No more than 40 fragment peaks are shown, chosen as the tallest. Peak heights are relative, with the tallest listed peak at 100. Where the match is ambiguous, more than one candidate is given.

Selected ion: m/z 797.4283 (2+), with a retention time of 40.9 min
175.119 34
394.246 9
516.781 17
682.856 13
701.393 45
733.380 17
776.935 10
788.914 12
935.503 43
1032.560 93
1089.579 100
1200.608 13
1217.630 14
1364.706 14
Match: KTFQGPPHGIQVER
Chance of being right: 99%
PTMs: none
Elemental formula: C71H112N22O20
Calculated monoisotopic mass: 1592.8423 Da
Error: -0.2 ppm
Cleavages seen: 8 of 13
Neutral mass: 1592.842 Da
Termini: one end was not made by the enzyme
Annotated peaks:
175.119 → y1+
516.781 → y9++
682.856 → y12++
701.393 → y6+
733.380 → y13++
788.914 → p-NH3++
935.503 → y8+
1032.560 → y9+
1089.579 → y10+
1200.608 → y11-NH3+
1217.630 → y11+
1364.706 → y12+

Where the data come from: The sample was sourced from Cajanus cajan. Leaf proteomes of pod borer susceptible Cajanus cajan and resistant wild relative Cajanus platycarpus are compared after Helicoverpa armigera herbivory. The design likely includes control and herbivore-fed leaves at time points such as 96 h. Sample details: material: leaf. Peptides were generated by digestion with trypsin. The mass spectrometer used for acquisition was Q Exactive HF.